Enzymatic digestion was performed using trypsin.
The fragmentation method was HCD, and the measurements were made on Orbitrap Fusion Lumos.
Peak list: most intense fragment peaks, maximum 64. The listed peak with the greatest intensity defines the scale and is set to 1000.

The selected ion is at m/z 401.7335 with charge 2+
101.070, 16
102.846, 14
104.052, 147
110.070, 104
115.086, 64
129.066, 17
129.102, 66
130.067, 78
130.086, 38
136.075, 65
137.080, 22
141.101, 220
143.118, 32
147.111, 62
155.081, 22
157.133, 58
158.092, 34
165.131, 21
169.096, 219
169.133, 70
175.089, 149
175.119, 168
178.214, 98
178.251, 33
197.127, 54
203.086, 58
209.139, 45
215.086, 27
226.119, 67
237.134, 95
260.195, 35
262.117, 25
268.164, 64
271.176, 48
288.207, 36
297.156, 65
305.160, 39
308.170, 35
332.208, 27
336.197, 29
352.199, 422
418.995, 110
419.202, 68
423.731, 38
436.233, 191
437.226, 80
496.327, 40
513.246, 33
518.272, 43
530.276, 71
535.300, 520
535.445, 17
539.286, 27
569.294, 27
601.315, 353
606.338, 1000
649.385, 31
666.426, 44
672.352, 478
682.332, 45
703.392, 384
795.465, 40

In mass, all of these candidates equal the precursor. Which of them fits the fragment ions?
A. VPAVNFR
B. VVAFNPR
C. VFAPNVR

Answer: A (VPAVNFR). b and y ions with a match: 8 for A, 3 for B and 3 for C.

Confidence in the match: 99%
Explained peaks:
y(1) 175.119
y(3) 436.233
y(4) 535.300
y(5) 606.338
y(6) 703.392
y(6)^2 352.199
b(2) 197.127
b(3) 268.164
y(1)-NH3 158.092
y(2)-NH3 305.160
y(3)-NH3 419.202
y(4)-NH3 518.272
a(2) 169.133
int. PA-CO 141.101
int. PA 169.096
int. NF 262.117